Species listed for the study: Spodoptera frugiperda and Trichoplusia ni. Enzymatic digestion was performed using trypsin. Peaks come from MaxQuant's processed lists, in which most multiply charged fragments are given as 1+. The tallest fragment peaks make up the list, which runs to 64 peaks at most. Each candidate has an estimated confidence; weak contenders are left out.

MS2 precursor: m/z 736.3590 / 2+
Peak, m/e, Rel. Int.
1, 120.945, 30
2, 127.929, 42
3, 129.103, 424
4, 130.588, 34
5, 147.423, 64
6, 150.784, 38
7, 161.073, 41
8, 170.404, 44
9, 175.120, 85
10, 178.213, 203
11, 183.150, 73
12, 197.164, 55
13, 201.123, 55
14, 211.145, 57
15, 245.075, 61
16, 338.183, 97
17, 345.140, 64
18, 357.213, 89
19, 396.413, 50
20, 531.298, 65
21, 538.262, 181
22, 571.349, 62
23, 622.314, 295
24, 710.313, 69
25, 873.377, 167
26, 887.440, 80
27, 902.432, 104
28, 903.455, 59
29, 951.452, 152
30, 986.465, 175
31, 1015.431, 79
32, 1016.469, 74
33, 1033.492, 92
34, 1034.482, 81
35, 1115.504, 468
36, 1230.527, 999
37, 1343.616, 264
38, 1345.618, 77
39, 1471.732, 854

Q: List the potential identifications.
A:
#1 KLN(+0.98)EIYGDAEYR - 99%

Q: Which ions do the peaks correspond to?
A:
175.120 y1
338.183 y2
538.262 y4
710.313 y6
873.377 y7
986.465 y8
1115.504 y9
1230.527 y10
1343.616 y11
357.213 b3
245.075 internal-N(+0.98)E

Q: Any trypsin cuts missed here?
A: 1, C-terminal to K1.

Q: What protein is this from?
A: Piwi-like protein Siwi (LOC113497222, A0A7E5VWI4, Trichoplusia ni), residues 765 to 776.